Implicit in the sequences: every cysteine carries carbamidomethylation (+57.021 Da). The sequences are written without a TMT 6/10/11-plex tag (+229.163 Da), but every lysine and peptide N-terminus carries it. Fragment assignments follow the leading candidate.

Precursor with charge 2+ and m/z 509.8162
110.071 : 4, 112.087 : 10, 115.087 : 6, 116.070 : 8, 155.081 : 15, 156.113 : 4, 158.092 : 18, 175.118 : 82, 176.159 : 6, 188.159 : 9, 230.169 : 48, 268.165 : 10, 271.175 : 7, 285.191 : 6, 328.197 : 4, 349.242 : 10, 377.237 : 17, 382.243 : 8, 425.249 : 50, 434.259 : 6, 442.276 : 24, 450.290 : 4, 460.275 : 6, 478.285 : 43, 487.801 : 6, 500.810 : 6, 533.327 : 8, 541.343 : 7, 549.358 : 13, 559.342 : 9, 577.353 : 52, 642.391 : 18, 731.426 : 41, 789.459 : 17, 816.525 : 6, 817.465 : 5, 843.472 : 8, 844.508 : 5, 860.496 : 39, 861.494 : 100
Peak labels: imm. R-NH3 = 112.09; internal PG = 155.08; y1-NH3 = 158.09; y1 = 175.12; cleaved tag = 230.17; internal PGL = 268.17; y5^2 = 271.18; y3-NH3 = 328.20; a1 = 349.24; b1 = 377.24; y4-NH3 = 425.25; y4 = 442.28; a2 = 450.29; b2-H2O = 460.28; b2 = 478.29; prec-H2O^2 = 500.81; y5 = 541.34; a3 = 549.36; b3-H2O = 559.34; b3 = 577.35; y6 = 642.39; b5 = 731.43; b6 = 844.51
Top hit: FTVPGLR (confident)
Mods: only the fixed ones; Calculated monoisotopic mass: 1017.6174 Da; Mass error: +0.4 ppm; Cleavages seen: 5 of 6; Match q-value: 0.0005; Protein's organism: Nematostella vectensis; Order not shown by the fragments: P4-G5

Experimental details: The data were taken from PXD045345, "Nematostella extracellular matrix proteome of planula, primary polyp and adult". Sample species: Nematostella vectensis. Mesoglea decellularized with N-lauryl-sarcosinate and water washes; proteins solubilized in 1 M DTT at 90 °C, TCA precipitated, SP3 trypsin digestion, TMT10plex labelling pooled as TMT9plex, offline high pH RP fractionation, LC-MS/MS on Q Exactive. The sample: material: decellularized mesoglea (extracellular matrix). Enzyme used for proteolysis: trypsin. What were the spectra measured on? Q Exactive.